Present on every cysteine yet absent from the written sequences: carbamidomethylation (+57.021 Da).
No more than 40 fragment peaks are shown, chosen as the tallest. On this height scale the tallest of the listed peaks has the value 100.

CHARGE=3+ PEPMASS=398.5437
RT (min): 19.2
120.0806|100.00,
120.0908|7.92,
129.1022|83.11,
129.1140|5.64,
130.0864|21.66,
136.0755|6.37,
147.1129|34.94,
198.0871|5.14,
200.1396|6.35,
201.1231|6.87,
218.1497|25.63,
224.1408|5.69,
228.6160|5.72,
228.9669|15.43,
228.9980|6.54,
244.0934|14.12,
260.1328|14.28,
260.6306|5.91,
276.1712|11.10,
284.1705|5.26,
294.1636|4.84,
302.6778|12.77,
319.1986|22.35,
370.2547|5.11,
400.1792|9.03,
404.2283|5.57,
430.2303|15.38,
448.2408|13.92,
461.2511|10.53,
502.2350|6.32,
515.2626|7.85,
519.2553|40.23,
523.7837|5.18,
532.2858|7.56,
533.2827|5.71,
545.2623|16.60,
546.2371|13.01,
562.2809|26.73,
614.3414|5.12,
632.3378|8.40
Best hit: FKQDLNETAK (99%)
Elemental formula: C52H84N14O18
Matched intensity: 77%
Backbone bonds with an ion: 9 of 9
Residues whose order the peaks leave open: none
Fragment assignments:
120.0806|100.00 immonium F,
120.0908|7.92 unassigned,
129.1022|83.11 y1-H2O,
129.1140|5.64 unassigned,
130.0864|21.66 y1-NH3,
136.0755|6.37 unassigned,
147.1129|34.94 y1,
198.0871|5.14 unassigned,
200.1396|6.35 y2-H2O,
201.1231|6.87 y2-NH3,
218.1497|25.63 y2,
224.1408|5.69 unassigned,
228.6160|5.72 unassigned,
228.9669|15.43 unassigned,
228.9980|6.54 unassigned,
244.0934|14.12 int. QD,
260.1328|14.28 b4²⁺,
260.6306|5.91 unassigned,
276.1712|11.10 b2,
284.1705|5.26 unassigned,
294.1636|4.84 unassigned,
302.6778|12.77 unassigned,
319.1986|22.35 y3,
370.2547|5.11 unassigned,
400.1792|9.03 unassigned,
404.2283|5.57 b3,
430.2303|15.38 y4-H2O,
448.2408|13.92 y4,
461.2511|10.53 unassigned,
502.2350|6.32 b4-NH3,
515.2626|7.85 b9-H2O²⁺,
519.2553|40.23 b4,
523.7837|5.18 y9²⁺,
532.2858|7.56 unassigned,
533.2827|5.71 unassigned,
545.2623|16.60 y5-NH3,
546.2371|13.01 unassigned,
562.2809|26.73 y5,
614.3414|5.12 unassigned,
632.3378|8.40 b5

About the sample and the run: Sample details: organism: Metallosphaera javensis; material: whole cells; treatment: none (host monoculture). The protease used was trypsin. Note that the data were acquired on Orbitrap Exploris 480 with HCD fragmentation.